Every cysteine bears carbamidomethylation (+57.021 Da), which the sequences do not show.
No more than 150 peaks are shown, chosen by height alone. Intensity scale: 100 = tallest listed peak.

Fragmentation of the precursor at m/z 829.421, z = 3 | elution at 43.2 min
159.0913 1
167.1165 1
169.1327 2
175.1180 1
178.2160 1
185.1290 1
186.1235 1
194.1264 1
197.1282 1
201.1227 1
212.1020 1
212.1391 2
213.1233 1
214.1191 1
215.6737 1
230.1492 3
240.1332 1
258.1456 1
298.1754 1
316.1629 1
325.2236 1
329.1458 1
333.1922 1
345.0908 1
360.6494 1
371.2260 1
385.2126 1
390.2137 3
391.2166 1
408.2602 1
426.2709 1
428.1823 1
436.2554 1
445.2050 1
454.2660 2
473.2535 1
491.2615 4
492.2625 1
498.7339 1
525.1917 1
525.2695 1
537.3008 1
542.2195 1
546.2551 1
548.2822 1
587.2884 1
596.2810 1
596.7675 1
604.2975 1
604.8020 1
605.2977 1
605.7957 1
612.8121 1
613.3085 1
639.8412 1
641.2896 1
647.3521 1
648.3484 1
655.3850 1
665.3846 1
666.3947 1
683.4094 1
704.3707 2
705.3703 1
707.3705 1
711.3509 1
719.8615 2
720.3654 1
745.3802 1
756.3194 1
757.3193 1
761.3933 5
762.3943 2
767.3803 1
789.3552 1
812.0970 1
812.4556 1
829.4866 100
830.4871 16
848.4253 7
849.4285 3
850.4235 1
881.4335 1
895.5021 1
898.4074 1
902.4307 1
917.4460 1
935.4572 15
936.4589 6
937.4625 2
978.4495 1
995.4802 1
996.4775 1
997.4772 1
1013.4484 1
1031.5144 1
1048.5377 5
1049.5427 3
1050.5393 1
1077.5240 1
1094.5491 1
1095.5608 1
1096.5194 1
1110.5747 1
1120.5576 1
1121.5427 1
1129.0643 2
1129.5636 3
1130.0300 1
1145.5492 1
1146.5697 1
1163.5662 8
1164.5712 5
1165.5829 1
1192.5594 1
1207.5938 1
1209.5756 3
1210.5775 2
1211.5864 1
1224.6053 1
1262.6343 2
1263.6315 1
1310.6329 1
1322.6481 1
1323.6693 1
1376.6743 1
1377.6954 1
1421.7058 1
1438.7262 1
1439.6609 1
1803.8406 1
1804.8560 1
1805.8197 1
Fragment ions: 333.1922 (y(2)), 390.2137 (y(3)), 491.2615 (y(4)), 647.3521 (y(6)), 704.3707 (y(7)), 761.3933 (y(8)), 848.4253 (y(9)), 935.4572 (y(10)), 1048.5377 (y(11)), 1163.5662 (y(12)), 1262.6343 (y(13)), 1376.6743 (y(14)), 1803.8406 (y(18)), 902.4307 (y(18) 2+), 1129.0643 (y(22) 2+), 230.1492 (b(2)), 426.2709 (b(4)), 683.4094 (b(6)), 1110.5747 (b(10)), 1224.6053 (b(11)), 612.8121 (b(11) 2+), 1438.7262 (b(13)), 719.8615 (b(13) 2+), 1077.5240 (b(22) 2+), 316.1629 (y(2)-NH3), 473.2535 (y(4)-H2O), 917.4460 (y(10)-H2O), 1031.5144 (y(11)-NH3), 1145.5492 (y(12)-H2O), 1120.5576 (y(22)-NH3 2+), 212.1391 (b(2)-H2O), 213.1233 (b(2)-NH3), 408.2602 (b(4)-H2O), 1207.5938 (b(11)-NH3), 604.2975 (b(11)-NH3 2+), 1421.7058 (b(13)-NH3), 711.3509 (b(13)-NH3 2+), 169.1327 (internal-PV-CO), 186.1235 (internal-NV-CO), 197.1282 (internal-PV), 201.1227 (internal-IS), 212.1020 (internal-PN), 214.1191 (internal-NV), 240.1332 (internal-KE-H2O), 258.1456 (internal-KE), 298.1754 (internal-TPV), 325.2236 (internal-PVK), 329.1458 (internal-NVD), 454.2660 (internal-PVKE), 542.2195 (internal-PNSEN), 641.2896 (internal-PNSENV), 159.0913 (immonium W), 391.2166 (y(3) isotope), 492.2625 (y(4) isotope), 604.8020 (b(11)-NH3 2+ isotope), 613.3085 (b(11) 2+ isotope), 705.3703 (y(7) isotope), 720.3654 (b(13) 2+ isotope), 762.3943 (y(8) isotope), 849.4285 (y(9) isotope), 936.4589 (y(10) isotope), 937.4625 (y(10) 2nd isotope), 1049.5427 (y(11) isotope), 1050.5393 (y(11) 2nd isotope), 1129.5636 (y(22) 2+ isotope), 1164.5712 (y(12) isotope), 1165.5829 (y(12) 2nd isotope), 1263.6315 (y(13) isotope), 1804.8560 (y(18) isotope)
Suggested sequence: KTPVKEPNSENVDISSGGGVTGWK
Match confidence: 99%
Mods: none; Molecular formula: C107H172N30O38; Monoisotopic mass: 2485.2449 Da; Backbone bonds with an ion: 15 of 23; Source protein: Ras-related protein Rab-10 (RAB10, P61026); Protein's organism: Homo sapiens; Observed mass: 2485.241 Da; Order not shown by the fragments: K1-T2, P3-V4, K5-E6, P7-E10, G19-V20, W23-K24

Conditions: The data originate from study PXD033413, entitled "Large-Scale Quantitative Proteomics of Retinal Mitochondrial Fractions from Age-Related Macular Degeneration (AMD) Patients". The sample was taken from Homo sapiens. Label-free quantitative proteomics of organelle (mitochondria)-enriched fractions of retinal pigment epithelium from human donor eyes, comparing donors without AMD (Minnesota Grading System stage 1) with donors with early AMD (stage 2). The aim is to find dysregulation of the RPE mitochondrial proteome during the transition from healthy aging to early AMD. Recorded for this sample: material: retinal pigment epithelium, organelle-enriched fraction; clinical group: early AMD (Minnesota Grading System stage 2). Proteins were proteolysed with trypsin. The measurements were made on Orbitrap Fusion Lumos.